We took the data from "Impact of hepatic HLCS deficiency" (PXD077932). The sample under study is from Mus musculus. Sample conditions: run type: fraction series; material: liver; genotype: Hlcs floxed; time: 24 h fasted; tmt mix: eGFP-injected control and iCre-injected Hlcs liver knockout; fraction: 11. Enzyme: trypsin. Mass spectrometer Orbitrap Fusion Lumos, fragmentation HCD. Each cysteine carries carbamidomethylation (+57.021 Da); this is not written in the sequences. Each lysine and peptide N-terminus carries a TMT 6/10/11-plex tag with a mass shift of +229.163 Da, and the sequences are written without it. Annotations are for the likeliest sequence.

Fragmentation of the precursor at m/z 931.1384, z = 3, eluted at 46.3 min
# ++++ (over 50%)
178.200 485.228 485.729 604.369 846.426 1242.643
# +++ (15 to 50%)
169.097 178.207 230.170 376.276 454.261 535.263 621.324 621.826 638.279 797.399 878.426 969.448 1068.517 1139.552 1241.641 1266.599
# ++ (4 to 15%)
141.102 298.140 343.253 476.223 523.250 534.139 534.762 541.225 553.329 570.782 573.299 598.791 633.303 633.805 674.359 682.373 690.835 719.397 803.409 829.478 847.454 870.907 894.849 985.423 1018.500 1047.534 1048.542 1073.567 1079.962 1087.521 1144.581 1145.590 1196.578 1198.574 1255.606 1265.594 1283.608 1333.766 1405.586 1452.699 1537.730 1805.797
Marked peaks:
376.276,y1
604.369,y3
719.397,y4
847.454,y5
1047.534,y7
1144.581,y8
1241.641,y9
621.324,y9 2+
454.261,b2
553.329,b3
682.373,b4
797.399,b5
969.448,b7
485.228,b7 2+
1068.517,b8
534.762,b8 2+
1139.552,b9
1196.578,b10
598.791,b10 2+
1283.608,b11
690.835,b12 2+
476.223,b7-H2O 2+
1265.594,b11-H2O
633.303,b11-H2O 2+
1255.606,a11
141.102,int. PA-CO
169.097,int. PA
298.140,int. PAE
523.250,int. PPAEQ
541.225,int. PAEQD
638.279,int. PPAEQD
230.170,whole tag
485.729,b7 2+ M+1
535.263,b8 2+ M+1
621.826,y9 2+ M+1
633.805,b11-H2O 2+ M+1
1048.542,y7 M+1
1145.590,y8 M+1
1266.599,b11-H2O M+1
Plausible peptides:
  SHVEDGDVAGSPAVPPAEQDPMK | 99%
PTMs: only the fixed ones
Calculated monoisotopic mass: 2790.3900 Da
Share of listed intensity explained: 68%
Backbone bonds with an ion: 17 of 22
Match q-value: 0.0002
Source protein: Ribosome-binding protein 1 (Rrbp1, Q99PL5)
Protein positions: 1462-1484
Taxon: Mus musculus
Precursor neutral mass: 2790.393 Da